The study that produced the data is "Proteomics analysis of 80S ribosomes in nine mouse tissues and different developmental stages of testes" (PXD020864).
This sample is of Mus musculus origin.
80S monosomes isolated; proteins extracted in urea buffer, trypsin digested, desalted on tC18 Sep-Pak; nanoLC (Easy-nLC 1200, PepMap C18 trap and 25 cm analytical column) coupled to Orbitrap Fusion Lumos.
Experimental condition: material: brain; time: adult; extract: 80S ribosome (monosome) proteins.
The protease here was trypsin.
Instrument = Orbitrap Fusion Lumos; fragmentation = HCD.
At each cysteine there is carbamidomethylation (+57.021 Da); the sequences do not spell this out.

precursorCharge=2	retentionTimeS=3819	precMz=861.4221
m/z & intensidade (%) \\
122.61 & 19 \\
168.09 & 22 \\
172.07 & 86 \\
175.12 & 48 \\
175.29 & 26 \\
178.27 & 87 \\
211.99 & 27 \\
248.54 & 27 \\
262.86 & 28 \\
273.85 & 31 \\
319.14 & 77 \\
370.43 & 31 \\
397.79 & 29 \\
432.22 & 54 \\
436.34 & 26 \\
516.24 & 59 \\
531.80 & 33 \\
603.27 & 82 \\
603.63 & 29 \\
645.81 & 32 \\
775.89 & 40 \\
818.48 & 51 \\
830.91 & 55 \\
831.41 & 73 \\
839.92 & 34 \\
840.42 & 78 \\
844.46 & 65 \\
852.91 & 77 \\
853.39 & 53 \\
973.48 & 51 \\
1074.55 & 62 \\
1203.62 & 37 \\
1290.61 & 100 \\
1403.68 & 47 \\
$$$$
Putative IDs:
- [Carbamyl]-QFLSETEKLSPEDR | fairly high, 90%
Modifications: carbamylation on the N-terminus
Elemental formula: C73H116N20O28
Monoisotopic mass: 1720.8268 Da
Precursor mass error: +1.7 ppm
Explained intensity: 52%
Backbone bonds with an ion: 9 of 13
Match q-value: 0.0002
Source protein: Ubiquitin carboxyl-terminal hydrolase isozyme L1 (Uchl1, Q9R0P9)
Organism: Mus musculus
Neutral mass: 1720.830 Da
Order not fixed by the main ion series: S4-E5, K8-L9, P11-D13
Identified fragments: b1 (172.07), y1 (175.12), b2 (319.14), b3 (432.22), y4 (516.24), y5 (603.27), y11 2+ (645.81), y13 2+ (775.89), y7 (844.46), p-NH3 2+ (852.91), y8 (973.48), y9 (1074.55), y11 (1290.61), y12 (1403.68)